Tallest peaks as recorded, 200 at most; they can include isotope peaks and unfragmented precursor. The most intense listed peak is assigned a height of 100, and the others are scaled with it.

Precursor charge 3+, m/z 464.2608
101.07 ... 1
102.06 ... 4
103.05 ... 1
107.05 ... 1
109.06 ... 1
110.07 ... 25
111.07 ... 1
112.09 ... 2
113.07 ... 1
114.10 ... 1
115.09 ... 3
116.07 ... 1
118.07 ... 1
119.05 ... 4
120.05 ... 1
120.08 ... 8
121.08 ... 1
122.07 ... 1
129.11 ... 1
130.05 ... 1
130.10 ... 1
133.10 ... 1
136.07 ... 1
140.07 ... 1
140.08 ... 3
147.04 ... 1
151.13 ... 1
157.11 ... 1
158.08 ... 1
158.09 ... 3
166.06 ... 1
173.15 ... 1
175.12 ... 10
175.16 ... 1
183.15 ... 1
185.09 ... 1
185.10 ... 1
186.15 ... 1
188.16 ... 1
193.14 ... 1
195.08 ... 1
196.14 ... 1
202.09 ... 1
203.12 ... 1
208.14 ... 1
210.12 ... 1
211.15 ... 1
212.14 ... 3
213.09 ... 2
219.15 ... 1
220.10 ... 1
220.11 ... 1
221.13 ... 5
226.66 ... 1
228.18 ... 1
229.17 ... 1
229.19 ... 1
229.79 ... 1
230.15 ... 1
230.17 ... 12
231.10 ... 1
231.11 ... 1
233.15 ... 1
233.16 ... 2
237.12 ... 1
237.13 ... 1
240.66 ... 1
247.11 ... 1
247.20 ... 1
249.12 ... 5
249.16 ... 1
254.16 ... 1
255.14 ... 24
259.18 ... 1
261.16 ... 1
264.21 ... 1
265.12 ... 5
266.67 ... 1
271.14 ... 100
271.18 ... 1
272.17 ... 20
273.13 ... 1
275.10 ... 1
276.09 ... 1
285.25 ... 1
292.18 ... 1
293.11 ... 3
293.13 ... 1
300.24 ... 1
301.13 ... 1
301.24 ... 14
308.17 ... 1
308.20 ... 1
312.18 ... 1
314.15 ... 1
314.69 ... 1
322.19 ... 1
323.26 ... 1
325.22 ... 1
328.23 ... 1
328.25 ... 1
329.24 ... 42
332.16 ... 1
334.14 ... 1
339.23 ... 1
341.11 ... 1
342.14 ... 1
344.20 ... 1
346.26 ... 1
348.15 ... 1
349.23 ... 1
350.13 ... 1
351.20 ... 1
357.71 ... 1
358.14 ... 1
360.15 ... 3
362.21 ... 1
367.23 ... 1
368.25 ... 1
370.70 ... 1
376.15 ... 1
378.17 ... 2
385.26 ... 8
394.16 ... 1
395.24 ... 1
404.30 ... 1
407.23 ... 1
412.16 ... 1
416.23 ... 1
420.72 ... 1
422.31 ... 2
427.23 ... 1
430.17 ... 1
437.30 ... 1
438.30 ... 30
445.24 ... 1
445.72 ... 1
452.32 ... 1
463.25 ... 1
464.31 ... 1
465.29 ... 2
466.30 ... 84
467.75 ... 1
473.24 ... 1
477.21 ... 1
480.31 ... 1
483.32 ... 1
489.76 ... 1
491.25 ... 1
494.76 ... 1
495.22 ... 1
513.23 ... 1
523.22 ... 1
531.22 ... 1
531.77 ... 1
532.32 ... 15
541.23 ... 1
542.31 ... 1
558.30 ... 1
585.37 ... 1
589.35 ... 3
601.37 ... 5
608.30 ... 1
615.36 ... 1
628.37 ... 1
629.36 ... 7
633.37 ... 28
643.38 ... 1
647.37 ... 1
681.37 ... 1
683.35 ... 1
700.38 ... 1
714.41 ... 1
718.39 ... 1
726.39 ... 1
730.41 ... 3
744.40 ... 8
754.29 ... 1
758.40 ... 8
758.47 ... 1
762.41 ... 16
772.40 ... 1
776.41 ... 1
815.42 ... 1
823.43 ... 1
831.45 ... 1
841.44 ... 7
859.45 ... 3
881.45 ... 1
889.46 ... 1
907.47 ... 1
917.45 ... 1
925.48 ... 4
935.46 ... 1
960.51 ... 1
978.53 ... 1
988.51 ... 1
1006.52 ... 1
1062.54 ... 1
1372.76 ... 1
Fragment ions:
175.12: y(1)
272.17: y(2)
385.26: y(3)
532.32: y(4)
266.67: y(4)++
633.37: y(5)
762.41: y(6)
925.48: y(7)
1062.54: y(8)
531.77: y(8)++
329.24: b(1)
466.30: b(2)
629.36: b(3)
758.40: b(4)
859.45: b(5)
1006.52: b(6)
157.11: y(1)-H2O
158.09: y(1)-NH3
254.16: y(2)-H2O
255.14: y(2)-NH3
615.36: y(5)-H2O
744.40: y(6)-H2O
907.47: y(7)-H2O
370.70: b(4)-H2O++
841.44: b(5)-H2O
988.51: b(6)-H2O
494.76: b(6)-H2O++
301.24: a(1)
438.30: a(2)
601.37: a(3)
730.41: a(4)
831.45: a(5)
978.53: a(6)
213.09: int. ET-H2O
221.13: int. TF-CO
231.10: int. ET
231.11: int. TF-H2O
233.16: int. FI-CO
249.12: int. TF
261.16: int. FI
265.12: int. YE-CO
273.13: int. HY-CO
275.10: int. YE-H2O
293.11: int. YE
301.13: int. HY
344.20: int. TFI-H2O
360.15: int. ETF-H2O
362.21: int. TFI
376.15: int. YET-H2O
378.17: int. ETF
394.16: int. YET
412.16: int. HYE-H2O
430.17: int. HYE
491.25: int. ETFI
531.22: int. HYET
541.23: int. YETF
102.06: E immonium
110.07: H immonium
112.09: R-NH3 immonium
120.08: F immonium
129.11: R immonium
230.17: intact tag
111.07: H immonium isotope
121.08: F immonium isotope
Best candidate: [TMT6plex]-VHYETFIPR
Certainty: 0.99
Alternative assignments: none in contention
Calculated mass: 1389.7608 Da; Explained intensity: 73%; Bond coverage: 8 of 8; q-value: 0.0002; Order taken from the database: none

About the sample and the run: Organism of origin: Staphylococcus aureus. Cells or lysate treated with ticagrelor doses, heated across a temperature range; soluble protein collected, processed by modified SP3, trypsin-digested, TMT-labelled, analysed by shotgun LC-MS/MS on a Q Exactive Orbitrap. Proteins were proteolysed with trypsin. Acquisition was done on Q Exactive.